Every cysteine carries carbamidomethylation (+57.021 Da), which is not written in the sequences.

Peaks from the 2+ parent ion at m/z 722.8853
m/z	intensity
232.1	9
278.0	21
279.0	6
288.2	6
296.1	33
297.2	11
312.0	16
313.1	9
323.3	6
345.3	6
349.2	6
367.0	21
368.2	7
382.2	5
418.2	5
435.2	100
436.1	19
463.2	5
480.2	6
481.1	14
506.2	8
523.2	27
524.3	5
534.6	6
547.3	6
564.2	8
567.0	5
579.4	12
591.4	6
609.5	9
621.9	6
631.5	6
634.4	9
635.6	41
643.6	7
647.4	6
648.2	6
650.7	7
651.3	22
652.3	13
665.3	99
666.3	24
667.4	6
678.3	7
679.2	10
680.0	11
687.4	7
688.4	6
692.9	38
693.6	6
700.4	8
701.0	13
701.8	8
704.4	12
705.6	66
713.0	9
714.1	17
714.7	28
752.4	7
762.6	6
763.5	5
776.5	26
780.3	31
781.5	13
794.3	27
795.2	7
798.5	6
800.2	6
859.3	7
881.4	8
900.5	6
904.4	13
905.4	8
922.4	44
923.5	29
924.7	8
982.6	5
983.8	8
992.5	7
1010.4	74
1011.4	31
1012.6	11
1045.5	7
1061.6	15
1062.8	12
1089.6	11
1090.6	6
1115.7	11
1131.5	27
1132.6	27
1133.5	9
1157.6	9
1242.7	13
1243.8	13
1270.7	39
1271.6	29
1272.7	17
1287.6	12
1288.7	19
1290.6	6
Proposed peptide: SAHARKETEFLR
Estimated probability: 0.99
Mods: none; Monoisotopic mass: 1443.7583 Da; Cleavages seen: 9 of 11; Protein: Serine/threonine-protein kinase 38 (Stk38, Q91VJ4); Taxon: Mus musculus; Residues the ladder does not order: S1-H3
Ions assigned:
  288.2 y2
  435.2 y3
  564.2 y4
  665.3 y5
  794.3 y6
  922.4 y7
  296.1 b3
  367.0 b4
  523.2 b5
  651.3 b6
  780.3 b7
  881.4 b8
  1010.4 b9
  1157.6 b10
  579.4 b10^2
  1270.7 b11
  418.2 y3-NH3
  547.3 y4-NH3
  647.4 y5-H2O
  904.4 y7-H2O
  1132.6 y9-NH3
  349.2 b4-H2O
  506.2 b5-NH3
  634.4 b6-NH3
  992.5 b9-H2O
  752.4 a7
  714.1 p-H2O^2
  368.2 b4 isotope
  436.1 y3 isotope
  524.3 b5 isotope
  666.3 y5 isotope
  781.5 b7 isotope
  795.2 y6 isotope
  923.5 y7 isotope
  1011.4 b9 isotope
  1133.5 y9-NH3 isotope
  1271.6 b11 isotope

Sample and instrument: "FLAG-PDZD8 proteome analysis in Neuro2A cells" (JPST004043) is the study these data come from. The sample derives from Mus musculus. Sample details: strain: Neuro2A; material: anti-FLAG immunoprecipitate from whole cell extract; extract: anti-FLAG affinity purification, SDS-PAGE. Cleavage enzyme: trypsin. Data were collected on LTQ Orbitrap. Expect fragment mass errors of up to 0.5 m/z.